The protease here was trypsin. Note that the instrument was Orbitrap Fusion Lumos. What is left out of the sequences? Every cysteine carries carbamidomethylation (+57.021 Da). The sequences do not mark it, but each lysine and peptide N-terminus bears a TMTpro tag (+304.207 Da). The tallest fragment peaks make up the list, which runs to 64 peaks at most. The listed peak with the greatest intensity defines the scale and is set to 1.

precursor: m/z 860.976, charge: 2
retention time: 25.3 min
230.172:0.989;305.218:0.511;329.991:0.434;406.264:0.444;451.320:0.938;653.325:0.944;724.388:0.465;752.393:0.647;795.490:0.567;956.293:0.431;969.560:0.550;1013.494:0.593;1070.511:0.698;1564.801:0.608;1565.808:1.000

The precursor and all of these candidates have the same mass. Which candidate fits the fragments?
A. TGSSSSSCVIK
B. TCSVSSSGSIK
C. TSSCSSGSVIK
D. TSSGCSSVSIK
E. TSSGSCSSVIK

Select B (TCSVSSSGSIK). Match counts for b and y ions: 3 for A, 8 for B, 2 for C, 3 for D and 3 for E.

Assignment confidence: 99%
Fragment ions: 451.320: y1, 795.490: y5, 969.560: y7, 406.264: b1, 653.325: b3, 752.393: b4, 1013.494: b7, 1070.511: b8